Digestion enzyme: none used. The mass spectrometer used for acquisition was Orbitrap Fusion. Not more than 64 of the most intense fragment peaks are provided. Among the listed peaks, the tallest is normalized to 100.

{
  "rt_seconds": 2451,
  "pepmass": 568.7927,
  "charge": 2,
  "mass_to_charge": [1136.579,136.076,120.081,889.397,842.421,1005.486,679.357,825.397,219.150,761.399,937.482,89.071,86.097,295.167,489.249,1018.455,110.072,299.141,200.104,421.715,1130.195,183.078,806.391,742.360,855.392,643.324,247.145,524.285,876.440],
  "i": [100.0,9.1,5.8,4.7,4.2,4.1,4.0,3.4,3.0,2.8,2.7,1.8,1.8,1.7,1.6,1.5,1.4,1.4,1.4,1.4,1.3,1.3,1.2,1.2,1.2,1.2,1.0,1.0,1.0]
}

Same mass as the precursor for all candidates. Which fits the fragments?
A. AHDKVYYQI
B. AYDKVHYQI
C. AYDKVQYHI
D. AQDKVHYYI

AQDKVHYYI, labeled D. Series b and y, matched ions: 1 for A, 1 for B, 1 for C and 7 for D.

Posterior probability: 0.99
Labelled peaks: imm L/I at 86.097, imm H at 110.072, imm Y at 136.076, b(2)-NH3+ at 183.078, b(2)+ at 200.104, y(2)+ at 295.167, b(7)++ at 421.715, b(5)-H2O+ at 524.285, b(6)+ at 679.357, b(7)-NH3+ at 825.397, b(7)+ at 842.421, y(7)+ at 937.482, b(8)+ at 1005.486, p+ at 1136.579